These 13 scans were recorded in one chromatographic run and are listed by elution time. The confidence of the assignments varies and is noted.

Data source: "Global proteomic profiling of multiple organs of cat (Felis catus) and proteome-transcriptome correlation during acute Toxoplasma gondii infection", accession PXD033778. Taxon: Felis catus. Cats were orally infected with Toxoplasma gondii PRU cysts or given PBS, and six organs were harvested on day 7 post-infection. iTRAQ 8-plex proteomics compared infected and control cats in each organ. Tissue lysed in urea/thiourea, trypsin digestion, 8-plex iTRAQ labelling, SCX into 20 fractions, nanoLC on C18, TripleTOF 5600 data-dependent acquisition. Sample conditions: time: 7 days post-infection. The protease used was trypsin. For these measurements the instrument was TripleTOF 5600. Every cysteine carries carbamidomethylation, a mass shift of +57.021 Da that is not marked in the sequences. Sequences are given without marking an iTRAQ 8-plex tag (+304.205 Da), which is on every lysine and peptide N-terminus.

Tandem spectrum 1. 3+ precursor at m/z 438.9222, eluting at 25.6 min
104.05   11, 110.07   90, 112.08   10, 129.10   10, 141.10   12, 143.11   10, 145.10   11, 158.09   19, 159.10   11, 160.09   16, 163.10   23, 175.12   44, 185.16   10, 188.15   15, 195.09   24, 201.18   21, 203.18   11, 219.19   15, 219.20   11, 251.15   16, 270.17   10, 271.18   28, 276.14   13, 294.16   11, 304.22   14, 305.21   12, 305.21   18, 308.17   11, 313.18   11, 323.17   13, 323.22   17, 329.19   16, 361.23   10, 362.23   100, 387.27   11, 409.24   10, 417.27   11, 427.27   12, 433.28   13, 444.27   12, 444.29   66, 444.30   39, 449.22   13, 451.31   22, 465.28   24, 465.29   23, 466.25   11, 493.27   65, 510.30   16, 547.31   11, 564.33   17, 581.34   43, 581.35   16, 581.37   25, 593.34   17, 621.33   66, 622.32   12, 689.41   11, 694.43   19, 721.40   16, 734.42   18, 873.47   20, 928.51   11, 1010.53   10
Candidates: {"GMQLHGVLR": "confident"}
Modifications: only the fixed ones; Chemical formula: C50[13C]7H99N18[15N]O14S; Bonds covered: 7 of 8; Taxon: Felis catus; Neutral mass: 1313.745 Da
Fragment assignments: 104.05 imm. M, 110.07 imm. H, 175.12 y1, 195.09 int. HG, 305.21 intact tag, 362.23 b1, 387.27 y3, 427.27 y4-NH3, 444.29 y4, 465.28 a2, 493.27 b2, 564.33 y5-NH3, 581.35 y5, 593.34 a3, 621.33 b3, 694.43 y6, 734.42 b4, 928.51 b6, 1010.53 b7-NH3

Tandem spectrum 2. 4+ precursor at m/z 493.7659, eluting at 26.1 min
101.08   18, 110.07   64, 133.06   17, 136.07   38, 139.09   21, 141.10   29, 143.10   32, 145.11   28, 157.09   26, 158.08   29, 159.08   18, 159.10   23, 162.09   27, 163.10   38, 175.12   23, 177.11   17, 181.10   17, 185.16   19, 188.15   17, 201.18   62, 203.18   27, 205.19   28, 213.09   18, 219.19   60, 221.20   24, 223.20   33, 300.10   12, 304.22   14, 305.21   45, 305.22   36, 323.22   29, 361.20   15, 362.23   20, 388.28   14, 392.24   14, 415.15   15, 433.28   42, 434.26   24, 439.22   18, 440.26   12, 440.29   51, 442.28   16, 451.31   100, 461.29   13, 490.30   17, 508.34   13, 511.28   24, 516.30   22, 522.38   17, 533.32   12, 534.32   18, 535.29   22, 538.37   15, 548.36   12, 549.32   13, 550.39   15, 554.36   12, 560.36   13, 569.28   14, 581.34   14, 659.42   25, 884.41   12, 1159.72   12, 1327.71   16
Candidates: {"SHGYQMEGDLVK": "fairly confident"}
Modifications: only the fixed ones; Chemical formula: C72[13C]14H138N22[15N]2O26S; Bonds covered: 3 of 11; Taxon: Felis catus; Neutral mass: 1971.034 Da
Fragment assignments: 110.07 imm. H, 136.07 imm. Y, 439.22 b5++, 451.31 y1, 550.39 y2

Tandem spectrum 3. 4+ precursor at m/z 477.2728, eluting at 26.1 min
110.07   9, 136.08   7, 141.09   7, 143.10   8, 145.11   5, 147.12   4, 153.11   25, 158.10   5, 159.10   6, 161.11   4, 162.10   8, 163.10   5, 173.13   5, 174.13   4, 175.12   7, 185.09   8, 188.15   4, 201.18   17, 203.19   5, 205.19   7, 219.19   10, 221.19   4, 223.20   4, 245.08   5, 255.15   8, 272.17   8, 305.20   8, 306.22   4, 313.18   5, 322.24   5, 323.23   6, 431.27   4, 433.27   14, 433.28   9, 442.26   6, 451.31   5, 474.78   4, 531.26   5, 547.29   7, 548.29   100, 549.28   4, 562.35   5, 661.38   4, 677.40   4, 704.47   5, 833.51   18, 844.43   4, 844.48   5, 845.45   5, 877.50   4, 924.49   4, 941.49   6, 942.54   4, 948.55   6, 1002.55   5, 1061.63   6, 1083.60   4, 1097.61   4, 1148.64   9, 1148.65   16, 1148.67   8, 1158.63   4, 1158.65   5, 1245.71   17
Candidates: {"QDLPSLDEKPR": "confident"}
Modifications: only the fixed ones; Chemical formula: C69[13C]14H140N22[15N]2O26; Bonds covered: 10 of 10; Taxon: Felis catus; Neutral mass: 1905.062 Da
Fragment assignments: 175.12 y1, 185.09 int. PS, 245.08 int. DE, 255.15 y2-NH3, 272.17 y2, 433.27 b1, 474.78 y5++, 531.26 b2-NH3, 548.29 b2, 661.38 b3, 704.47 y3, 833.51 y4, 845.45 b5, 948.55 y5, 1061.63 y6, 1148.65 y7, 1245.71 y8

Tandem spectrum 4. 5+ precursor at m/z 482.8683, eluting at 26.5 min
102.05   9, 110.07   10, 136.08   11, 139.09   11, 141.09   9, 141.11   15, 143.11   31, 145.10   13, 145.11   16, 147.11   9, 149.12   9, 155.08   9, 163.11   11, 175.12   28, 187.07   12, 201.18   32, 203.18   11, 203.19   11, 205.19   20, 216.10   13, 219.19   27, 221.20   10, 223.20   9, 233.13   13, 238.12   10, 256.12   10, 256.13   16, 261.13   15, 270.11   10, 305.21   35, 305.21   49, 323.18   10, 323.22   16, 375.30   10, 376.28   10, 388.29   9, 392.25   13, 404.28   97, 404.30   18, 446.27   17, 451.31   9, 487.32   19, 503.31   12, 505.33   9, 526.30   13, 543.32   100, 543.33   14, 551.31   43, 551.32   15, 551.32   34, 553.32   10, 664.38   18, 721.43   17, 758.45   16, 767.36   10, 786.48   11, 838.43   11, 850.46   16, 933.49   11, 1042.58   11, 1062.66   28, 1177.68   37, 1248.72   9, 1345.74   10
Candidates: {"VM[Oxidation]LGETNPADSKPGTIR": "confident"}
Modifications: oxidation on M2; Chemical formula: C89[13C]14H176N28[15N]2O33S; Bonds covered: 10 of 16; Taxon: Felis catus; Neutral mass: 2409.305 Da
Fragment assignments: 102.05 imm. E, 175.12 y1, 305.21 intact tag, 376.28 a1, 404.28 b1, 446.27 y4, 487.32 b2-CH4SO, 526.30 y5-NH3, 543.32 y5, 551.32 b2, 664.38 y10-H2O++, 721.43 b4, 850.46 b5, 933.49 b6-H2O, 1062.66 y7, 1177.68 y8, 1248.72 y9

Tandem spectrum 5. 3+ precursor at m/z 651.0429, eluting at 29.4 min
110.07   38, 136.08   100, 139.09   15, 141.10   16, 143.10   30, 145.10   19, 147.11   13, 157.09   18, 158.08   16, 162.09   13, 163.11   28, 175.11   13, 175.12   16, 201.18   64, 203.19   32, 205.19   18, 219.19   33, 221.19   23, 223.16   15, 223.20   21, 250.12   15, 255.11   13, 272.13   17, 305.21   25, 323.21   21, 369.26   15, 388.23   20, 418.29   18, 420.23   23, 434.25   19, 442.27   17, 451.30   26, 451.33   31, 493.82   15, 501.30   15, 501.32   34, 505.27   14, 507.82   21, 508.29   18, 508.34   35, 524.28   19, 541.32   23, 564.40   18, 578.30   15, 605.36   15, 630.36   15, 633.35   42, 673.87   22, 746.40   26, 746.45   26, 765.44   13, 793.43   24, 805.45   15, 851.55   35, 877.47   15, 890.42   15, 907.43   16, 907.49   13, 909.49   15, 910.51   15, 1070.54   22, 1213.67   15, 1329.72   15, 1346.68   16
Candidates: {"EAQLYAAQAHLK": "fairly confident"}
Modifications: only the fixed ones; Chemical formula: C74[13C]14H143N23[15N]2O24; Bonds covered: 5 of 11; Taxon: Felis catus; Neutral mass: 1950.107 Da
Fragment assignments: 110.07 imm. H, 136.08 imm. Y, 305.21 intact tag, 434.25 b1, 442.27 y5-NH3++, 564.40 y2, 605.36 a3, 633.35 b3, 746.45 b4, 909.49 b5

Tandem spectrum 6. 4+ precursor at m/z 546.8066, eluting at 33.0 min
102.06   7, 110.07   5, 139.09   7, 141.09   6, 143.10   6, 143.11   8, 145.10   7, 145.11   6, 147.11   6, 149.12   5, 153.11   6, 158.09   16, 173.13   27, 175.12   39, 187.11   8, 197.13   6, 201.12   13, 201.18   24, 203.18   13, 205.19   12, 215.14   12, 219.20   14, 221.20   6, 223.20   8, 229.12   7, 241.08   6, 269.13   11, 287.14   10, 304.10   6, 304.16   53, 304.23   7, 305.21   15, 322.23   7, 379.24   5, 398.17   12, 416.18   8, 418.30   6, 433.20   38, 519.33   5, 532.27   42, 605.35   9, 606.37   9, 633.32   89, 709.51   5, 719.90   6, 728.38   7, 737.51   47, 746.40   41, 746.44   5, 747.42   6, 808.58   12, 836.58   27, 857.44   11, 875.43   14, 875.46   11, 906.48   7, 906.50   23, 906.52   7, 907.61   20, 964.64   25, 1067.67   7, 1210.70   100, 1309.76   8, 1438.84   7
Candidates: {"KVAGMDVELTVEER": "confident"}
Modifications: only the fixed ones; Chemical formula: C80[13C]14H162N24[15N]2O30S; Bonds covered: 12 of 13; Taxon: Felis catus; Neutral mass: 2183.197 Da
Fragment assignments: 158.09 y1-NH3, 173.13 int. TV-CO, 175.12 y1, 197.13 int. LT-H2O, 201.12 int. TV, 215.14 int. LT, 287.14 y2-NH3, 304.16 y2, 305.21 intact tag, 416.18 y3-NH3, 433.20 y3, 532.27 y4, 633.32 y5, 709.51 a1, 719.90 b8++, 728.38 y6-H2O, 737.51 b1, 746.40 y6, 808.58 a2, 836.58 b2, 857.44 y7-H2O, 875.46 y7, 907.61 b3, 964.64 b4, 1210.70 b6, 1309.76 b7, 1438.84 b8

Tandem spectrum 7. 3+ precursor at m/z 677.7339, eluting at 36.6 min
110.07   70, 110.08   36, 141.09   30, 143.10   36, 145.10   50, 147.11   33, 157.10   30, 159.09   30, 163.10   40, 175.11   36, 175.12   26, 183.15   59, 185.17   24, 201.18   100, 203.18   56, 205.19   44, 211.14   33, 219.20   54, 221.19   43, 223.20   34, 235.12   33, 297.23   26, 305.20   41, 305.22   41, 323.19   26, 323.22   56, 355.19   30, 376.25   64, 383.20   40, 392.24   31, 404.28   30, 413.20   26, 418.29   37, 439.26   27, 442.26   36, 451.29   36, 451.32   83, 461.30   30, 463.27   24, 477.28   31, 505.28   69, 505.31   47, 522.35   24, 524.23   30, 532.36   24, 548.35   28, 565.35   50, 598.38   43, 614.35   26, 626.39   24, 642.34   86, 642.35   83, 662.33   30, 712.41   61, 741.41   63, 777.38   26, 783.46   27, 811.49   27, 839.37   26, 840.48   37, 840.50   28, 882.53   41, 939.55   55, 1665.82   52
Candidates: {"AEHVVVPIVAFNK": "fairly confident"}
Modifications: only the fixed ones; Chemical formula: C81[13C]14H155N23[15N]2O23; Bonds covered: 9 of 12; Taxon: Felis catus; Neutral mass: 2030.180 Da
Fragment assignments: 110.07 imm. H, 376.25 b1, 392.24 y4++, 451.32 y1, 565.35 y2, 614.35 a3, 642.35 b3, 741.41 b4, 783.46 y4, 840.48 b5, 882.53 y5, 939.55 b6

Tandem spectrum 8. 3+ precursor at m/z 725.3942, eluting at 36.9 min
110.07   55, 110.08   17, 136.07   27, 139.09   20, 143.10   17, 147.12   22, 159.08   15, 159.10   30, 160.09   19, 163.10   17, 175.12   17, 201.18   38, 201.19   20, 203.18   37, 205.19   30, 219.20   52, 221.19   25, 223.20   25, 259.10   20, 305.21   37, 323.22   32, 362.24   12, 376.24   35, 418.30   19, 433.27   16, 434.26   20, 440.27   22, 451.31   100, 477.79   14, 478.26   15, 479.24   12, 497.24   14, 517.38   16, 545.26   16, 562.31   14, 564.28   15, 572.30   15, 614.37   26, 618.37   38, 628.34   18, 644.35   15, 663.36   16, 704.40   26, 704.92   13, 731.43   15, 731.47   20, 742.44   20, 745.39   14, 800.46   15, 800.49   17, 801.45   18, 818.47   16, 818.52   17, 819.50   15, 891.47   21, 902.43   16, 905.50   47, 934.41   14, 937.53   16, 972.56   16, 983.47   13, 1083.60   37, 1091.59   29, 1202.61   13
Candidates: {"ALEISHQWYQYK": "confident"}
Modifications: only the fixed ones; Chemical formula: C88[13C]14H152N24[15N]2O26; Bonds covered: 8 of 11; Taxon: Felis catus; Neutral mass: 2173.161 Da
Fragment assignments: 110.07 imm. H, 136.07 imm. Y, 305.21 intact tag, 376.24 b1, 451.31 y1, 614.37 y2, 618.37 b3, 731.47 b4, 742.44 y3, 800.49 b5-H2O, 891.47 y11-NH3++, 905.50 y4, 937.53 b6-H2O, 1083.60 b7, 1091.59 y5, 1202.61 y6-NH3

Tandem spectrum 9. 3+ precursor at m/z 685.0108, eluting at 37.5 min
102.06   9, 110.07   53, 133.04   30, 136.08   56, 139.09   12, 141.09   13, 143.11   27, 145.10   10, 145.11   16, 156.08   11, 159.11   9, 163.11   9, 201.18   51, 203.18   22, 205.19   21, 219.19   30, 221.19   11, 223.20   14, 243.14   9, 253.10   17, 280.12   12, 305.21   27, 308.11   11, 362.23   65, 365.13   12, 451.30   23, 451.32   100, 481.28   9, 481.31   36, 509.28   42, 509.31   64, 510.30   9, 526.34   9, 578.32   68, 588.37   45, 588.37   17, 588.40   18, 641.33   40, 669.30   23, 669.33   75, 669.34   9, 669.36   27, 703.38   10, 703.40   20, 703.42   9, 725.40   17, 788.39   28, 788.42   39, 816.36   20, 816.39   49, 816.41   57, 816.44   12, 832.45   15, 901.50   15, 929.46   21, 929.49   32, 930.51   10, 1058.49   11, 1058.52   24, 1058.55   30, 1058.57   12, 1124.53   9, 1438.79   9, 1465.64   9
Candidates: {"GFCFLEYEDHK": "confident"}
Modifications: only the fixed ones; Chemical formula: C80[13C]14H137N21[15N]2O26S; Bonds covered: 10 of 10; Neutral mass: 2052.011 Da
Fragment assignments: 102.06 imm. E, 110.07 imm. H, 133.04 imm. C(cam), 136.08 imm. Y, 305.21 intact tag, 308.11 int. FC, 362.23 b1, 451.32 y1, 481.31 a2, 509.31 b2, 588.37 y2, 641.33 a3, 669.33 b3, 703.40 y3, 816.41 b4, 832.45 y4, 929.49 b5, 1058.52 b6, 1124.53 y6, 1465.64 b9

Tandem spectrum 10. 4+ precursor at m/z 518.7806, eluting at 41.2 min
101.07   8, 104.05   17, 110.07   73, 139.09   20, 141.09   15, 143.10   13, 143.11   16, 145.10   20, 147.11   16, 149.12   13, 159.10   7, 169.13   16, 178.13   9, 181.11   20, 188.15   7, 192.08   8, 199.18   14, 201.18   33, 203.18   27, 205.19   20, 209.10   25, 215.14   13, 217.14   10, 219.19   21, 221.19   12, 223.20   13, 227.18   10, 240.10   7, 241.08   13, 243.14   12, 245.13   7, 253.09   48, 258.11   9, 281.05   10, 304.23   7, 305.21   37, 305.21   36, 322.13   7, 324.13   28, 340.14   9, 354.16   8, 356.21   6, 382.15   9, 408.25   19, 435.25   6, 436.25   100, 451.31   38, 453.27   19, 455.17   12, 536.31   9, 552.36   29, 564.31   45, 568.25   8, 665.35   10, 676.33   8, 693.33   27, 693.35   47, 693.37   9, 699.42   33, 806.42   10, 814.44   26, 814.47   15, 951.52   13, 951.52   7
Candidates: {"MQELLMAHDFTK": "confident"}
Modifications: only the fixed ones; Chemical formula: C78[13C]14H150N22[15N]2O25S2; Bonds covered: 9 of 11; Taxon: Felis catus; Neutral mass: 2071.093 Da
Fragment assignments: 101.07 imm. Q, 104.05 imm. M, 110.07 imm. H, 305.21 intact tag, 340.14 int. MAH, 356.21 int. ELL, 408.25 a1, 436.25 b1, 451.31 y1, 536.31 a2, 552.36 y2, 564.31 b2, 665.35 a3, 676.33 b3-NH3, 693.35 b3, 699.42 y3, 806.42 b4, 814.47 y4, 951.52 y5

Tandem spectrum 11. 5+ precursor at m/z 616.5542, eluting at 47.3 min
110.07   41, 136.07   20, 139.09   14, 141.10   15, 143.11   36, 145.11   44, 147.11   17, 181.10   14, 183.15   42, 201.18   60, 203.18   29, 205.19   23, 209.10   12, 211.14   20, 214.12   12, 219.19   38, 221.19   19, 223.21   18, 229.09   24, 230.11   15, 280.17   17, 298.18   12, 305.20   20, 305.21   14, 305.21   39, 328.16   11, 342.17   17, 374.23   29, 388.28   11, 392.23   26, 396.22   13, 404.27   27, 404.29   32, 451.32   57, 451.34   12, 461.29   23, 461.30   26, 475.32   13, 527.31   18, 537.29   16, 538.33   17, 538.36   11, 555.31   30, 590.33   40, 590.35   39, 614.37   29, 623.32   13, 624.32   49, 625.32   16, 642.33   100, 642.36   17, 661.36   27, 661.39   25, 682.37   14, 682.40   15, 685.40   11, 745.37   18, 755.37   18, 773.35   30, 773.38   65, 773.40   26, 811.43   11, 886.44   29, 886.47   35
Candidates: {"SYSMIVNNLLKPISVEGSSK": "fairly confident"}
Modifications: only the fixed ones; Chemical formula: C116[13C]21H232N33[15N]3O40S; Bonds covered: 8 of 19; Taxon: Felis catus; Neutral mass: 3077.735 Da
Fragment assignments: 136.07 imm. Y, 342.17 int. NNL, 451.32 y1, 527.31 a2, 537.29 b2-H2O, 538.36 y2, 555.31 b2, 624.32 b3-H2O, 642.33 b3, 682.40 y4, 755.37 b4-H2O, 773.38 b4, 811.43 y5, 886.47 b5

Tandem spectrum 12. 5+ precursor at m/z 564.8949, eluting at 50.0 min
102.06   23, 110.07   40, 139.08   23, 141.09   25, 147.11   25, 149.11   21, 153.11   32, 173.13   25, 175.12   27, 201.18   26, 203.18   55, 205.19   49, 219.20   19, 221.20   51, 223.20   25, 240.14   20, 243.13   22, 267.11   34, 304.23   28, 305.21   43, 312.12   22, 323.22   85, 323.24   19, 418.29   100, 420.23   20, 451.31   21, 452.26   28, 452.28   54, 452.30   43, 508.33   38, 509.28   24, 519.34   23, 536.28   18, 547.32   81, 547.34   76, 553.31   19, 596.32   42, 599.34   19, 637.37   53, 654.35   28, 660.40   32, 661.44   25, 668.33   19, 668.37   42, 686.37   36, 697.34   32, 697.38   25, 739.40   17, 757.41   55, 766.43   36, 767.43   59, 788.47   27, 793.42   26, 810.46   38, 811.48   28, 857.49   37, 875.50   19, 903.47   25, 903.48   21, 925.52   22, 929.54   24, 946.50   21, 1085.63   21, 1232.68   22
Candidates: {"LELQSALEEAEASLEHEEGK": "fairly confident"}
Modifications: only the fixed ones; Chemical formula: C107[13C]14H198N30[15N]2O44; Bonds covered: 9 of 19; Neutral mass: 2819.438 Da
Fragment assignments: 110.07 imm. H, 305.21 intact tag, 418.29 b1, 451.31 y1, 508.33 y2, 519.34 a2, 547.34 b2, 637.37 y3, 766.43 y4, 788.47 b4, 857.49 b5-H2O, 875.50 b5, 903.48 y5

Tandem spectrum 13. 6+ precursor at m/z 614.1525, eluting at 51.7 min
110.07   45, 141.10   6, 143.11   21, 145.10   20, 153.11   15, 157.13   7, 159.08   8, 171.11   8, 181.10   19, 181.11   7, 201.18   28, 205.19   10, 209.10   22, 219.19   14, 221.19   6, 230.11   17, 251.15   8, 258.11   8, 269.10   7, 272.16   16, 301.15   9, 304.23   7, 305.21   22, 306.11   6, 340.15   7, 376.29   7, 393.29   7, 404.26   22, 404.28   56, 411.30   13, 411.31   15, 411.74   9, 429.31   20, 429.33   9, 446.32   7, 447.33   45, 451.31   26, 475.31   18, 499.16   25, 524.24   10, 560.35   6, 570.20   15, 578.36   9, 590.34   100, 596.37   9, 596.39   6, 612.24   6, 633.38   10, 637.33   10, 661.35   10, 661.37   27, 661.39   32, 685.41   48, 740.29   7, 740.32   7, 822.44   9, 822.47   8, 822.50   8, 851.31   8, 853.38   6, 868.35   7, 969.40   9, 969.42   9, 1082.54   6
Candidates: {"VADALTQAVAHMDDLPTAM[Oxidation]SALSDLHAYK": "tentative", "VADALTQAVAHM[Oxidation]DDLPTAMSALSDLHAYK": "tentative"}
Neutral mass: 3678.871 Da
Fragment assignments (first sequence): 110.07 imm. H, 159.08 int. SA, 171.11 int. AV, 181.11 int. AH-CO, 209.10 int. AH, 230.11 int. TQ, 251.15 int. LH, 305.21 intact tag, 376.29 a1, 404.28 b1, 411.74 y4++, 447.33 a2, 451.31 y1, 475.31 b2, 499.16 int. HMDD, 590.34 b3, 596.37 y2-H2O, 661.37 y9++, 661.39 b4, 685.41 y3, 822.47 y4